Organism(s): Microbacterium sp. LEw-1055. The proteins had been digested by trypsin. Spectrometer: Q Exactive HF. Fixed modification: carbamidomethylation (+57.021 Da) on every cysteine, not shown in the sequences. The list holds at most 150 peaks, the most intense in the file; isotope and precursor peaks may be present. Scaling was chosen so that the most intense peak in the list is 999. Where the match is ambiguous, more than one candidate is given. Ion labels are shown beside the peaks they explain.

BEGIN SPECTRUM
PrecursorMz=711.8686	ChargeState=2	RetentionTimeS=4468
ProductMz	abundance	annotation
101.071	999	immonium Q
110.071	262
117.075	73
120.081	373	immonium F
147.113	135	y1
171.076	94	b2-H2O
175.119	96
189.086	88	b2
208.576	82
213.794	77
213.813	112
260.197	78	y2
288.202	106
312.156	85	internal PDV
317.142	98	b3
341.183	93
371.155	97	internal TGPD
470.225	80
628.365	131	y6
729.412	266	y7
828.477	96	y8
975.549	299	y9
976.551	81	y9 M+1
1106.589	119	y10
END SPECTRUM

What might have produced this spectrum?
#1 TSQMFVTGPDVIK: 0.99

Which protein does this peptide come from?
Methylmalonyl-CoA carboxyltransferase (DC432_00385, A0A2T7WYV3, Microbacterium testaceum), residues 199 to 211; number of other genes with the same peptide: 6.

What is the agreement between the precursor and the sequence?
Against the calculated m/z of 711.8685, the error is +0.1 ppm.

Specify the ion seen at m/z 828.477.
m/z 828.477 is y8: the last 8 residues (VTGPDVIK), charge 1+.